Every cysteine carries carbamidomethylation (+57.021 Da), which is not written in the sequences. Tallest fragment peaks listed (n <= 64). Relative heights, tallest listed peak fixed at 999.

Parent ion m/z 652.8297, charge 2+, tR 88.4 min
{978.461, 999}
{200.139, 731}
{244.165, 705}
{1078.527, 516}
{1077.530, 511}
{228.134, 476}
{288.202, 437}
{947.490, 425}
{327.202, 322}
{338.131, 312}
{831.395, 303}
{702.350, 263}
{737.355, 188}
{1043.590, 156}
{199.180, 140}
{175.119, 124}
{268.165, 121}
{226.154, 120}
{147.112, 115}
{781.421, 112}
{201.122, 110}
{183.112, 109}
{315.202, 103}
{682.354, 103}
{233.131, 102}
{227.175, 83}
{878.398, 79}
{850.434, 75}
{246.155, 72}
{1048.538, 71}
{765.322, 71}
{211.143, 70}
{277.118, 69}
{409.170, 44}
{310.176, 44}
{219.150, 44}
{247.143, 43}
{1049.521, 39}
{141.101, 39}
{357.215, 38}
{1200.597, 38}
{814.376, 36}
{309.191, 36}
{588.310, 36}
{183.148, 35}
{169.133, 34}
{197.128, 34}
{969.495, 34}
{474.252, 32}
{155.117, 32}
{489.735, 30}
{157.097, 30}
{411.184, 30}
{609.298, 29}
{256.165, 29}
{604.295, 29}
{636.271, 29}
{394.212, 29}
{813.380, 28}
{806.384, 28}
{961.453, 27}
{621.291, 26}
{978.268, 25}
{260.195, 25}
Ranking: {"NLVFENQGDLR": "fairly high, 90%"}
Theoretical neutral mass: 1303.6521 Da | Intensity explained: 54% | Cleavages seen: 7 of 10 | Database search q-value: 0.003 | Measured neutral mass: 1303.645 Da | Stretches of unproven order: N1-L2, Q7-D9
Marked peaks: 175.119 -> y1+; 200.139 -> a2+; 219.150 -> int(VF-CO); 228.134 -> b2+; 247.143 -> int(VF); 277.118 -> int(FE); 288.202 -> y2+; 309.191 -> b3-H2O+; 310.176 -> b3-NH3+; 327.202 -> b3+; 489.735 -> y8++; 588.310 -> y5+; 702.350 -> y6+; 813.380 -> y7-H2O+; 831.395 -> y7+; 978.461 -> y8+; 1077.530 -> y9+; 1078.527 -> y9+ isotope

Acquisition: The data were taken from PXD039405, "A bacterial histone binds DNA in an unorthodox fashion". Sample conditions: organism: Bdellovibrio bacteriovorus; material: cells; extract: whole cell extract; method: Q Exactive, HCD, 120 min gradient. The digesting enzyme was trypsin. Acquired with HCD fragmentation.